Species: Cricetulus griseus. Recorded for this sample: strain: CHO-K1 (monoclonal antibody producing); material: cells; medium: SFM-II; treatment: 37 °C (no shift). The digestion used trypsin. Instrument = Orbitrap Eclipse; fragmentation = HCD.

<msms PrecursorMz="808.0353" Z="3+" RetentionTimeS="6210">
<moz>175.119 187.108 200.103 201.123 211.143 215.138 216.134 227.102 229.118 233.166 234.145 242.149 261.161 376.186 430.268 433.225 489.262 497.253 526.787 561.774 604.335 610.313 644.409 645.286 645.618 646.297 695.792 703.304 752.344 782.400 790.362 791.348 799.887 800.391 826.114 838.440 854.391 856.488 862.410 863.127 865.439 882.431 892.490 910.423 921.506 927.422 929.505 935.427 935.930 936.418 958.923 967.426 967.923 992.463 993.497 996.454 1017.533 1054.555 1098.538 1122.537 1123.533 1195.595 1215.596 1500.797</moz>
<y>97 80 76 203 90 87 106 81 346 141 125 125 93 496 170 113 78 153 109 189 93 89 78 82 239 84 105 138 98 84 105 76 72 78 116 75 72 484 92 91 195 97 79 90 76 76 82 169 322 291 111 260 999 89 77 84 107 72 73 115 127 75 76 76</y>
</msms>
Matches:
- LDFLPEM[+15.9949]MVDHC[+57.0215]SLNSSPVSK - 60%
- LDFLPEMM[+15.9949]VDHC[+57.0215]SLNSSPVSK - 25%
The fragments leave the site open.
Labelled peaks (first sequence): a2+ (201.123) | y2-H2O+ (216.134) | b2+ (229.118) | y2+ (234.145) | b3+ (376.186) | y4+ (430.268) | b4+ (489.262) | y6+ (604.335) | y15++ (854.391) | b7+ (862.410) | y17-CH4SO++ (935.427) | y17-CH4SO++ isotope (935.930) | y17-NH3++ (958.923) | y17++ (967.426) | y11+ (1215.596)